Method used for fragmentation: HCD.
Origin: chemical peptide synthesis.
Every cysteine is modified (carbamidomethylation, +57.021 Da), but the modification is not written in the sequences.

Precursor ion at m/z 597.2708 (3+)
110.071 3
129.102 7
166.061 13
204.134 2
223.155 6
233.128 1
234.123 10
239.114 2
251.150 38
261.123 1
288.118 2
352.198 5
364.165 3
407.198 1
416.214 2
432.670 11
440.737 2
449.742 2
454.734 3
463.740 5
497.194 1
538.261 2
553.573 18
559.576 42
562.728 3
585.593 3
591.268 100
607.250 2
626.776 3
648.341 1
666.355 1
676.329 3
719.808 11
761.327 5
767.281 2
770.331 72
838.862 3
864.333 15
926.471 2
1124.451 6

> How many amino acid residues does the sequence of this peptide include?
The peptide has 15 residues.

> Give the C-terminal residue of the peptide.
Lysine, written K.

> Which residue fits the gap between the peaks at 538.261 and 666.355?
The gap comes to 128.094. The residue that fits is lysine (K), residue mass 128.095.

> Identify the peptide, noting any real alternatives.
IHTGEKPYPCNECGK (confidence 0.99)

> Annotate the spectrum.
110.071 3 immonium H
129.102 7 y1-H2O+
166.061 13 ?
204.134 2 y2+
223.155 6 a2+
233.128 1 int. PY-CO
234.123 10 ?
239.114 2 int. HT
251.150 38 b2+
261.123 1 int. PY
288.118 2 int. TGE
352.198 5 b3+
364.165 3 y3+
407.198 1 ?
416.214 2 int. TGEK
432.670 11 y7++
440.737 2 ?
449.742 2 ?
454.734 3 b8-H2O++
463.740 5 b8++
497.194 1 ?
538.261 2 b5+
553.573 18 ?
559.576 42 y14+++
562.728 3 y9++
585.593 3 ?
591.268 100 precursor-H2O+++
607.250 2 y5+
626.776 3 y10++
648.341 1 b6-H2O+
666.355 1 b6+
676.329 3 ?
719.808 11 y12++
761.327 5 y13-H2O++
767.281 2 y6+
770.331 72 y13++
838.862 3 y14++
864.333 15 y7+
926.471 2 b8+
1124.451 6 y9+